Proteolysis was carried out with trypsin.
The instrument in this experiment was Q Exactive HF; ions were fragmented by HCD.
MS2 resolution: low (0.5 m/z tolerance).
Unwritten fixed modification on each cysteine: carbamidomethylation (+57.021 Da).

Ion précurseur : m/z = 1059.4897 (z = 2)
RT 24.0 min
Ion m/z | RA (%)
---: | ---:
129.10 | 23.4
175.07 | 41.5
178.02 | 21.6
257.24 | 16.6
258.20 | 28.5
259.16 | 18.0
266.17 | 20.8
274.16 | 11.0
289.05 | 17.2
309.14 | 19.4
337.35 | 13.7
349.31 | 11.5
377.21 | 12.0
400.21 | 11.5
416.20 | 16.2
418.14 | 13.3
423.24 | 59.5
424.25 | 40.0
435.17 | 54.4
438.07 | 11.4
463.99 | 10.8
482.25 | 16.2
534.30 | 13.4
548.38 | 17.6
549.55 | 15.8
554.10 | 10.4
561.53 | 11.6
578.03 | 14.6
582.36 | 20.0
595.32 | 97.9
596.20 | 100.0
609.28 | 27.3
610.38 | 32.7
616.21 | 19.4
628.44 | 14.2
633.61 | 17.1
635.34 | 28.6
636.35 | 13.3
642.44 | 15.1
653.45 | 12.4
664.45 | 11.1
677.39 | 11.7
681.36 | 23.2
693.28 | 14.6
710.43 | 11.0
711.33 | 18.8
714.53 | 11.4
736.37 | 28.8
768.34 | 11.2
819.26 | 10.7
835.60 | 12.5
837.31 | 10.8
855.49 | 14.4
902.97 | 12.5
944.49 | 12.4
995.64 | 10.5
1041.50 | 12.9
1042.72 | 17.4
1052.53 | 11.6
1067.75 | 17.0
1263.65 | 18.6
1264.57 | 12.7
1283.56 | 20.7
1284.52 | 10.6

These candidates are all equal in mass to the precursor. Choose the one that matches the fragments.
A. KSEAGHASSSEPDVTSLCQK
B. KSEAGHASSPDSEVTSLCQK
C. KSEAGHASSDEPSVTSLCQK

B; KSEAGHASSPDSEVTSLCQK.

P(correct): 99%
What each peak is: y3+ at 435.17; b6+ at 610.38; y6+ at 736.37; y5+ at 635.34; y2-NH3+ at 258.20; y1-H2O+ at 129.10; b7+ at 681.36; b13+ at 1283.56; a6+ at 582.36; y11+ at 1263.65; y4+ at 548.38; y2-H2O+ at 257.24; b4+ at 416.20; b13++ at 642.44; b9+ at 855.49; y5+ iso1 at 636.35; y11+ iso1 at 1264.57; y7+ at 835.60; a7+ at 653.45; b8+ at 768.34; b9-H2O+ at 837.31; b13+ iso1 at 1284.52; y19++ at 995.64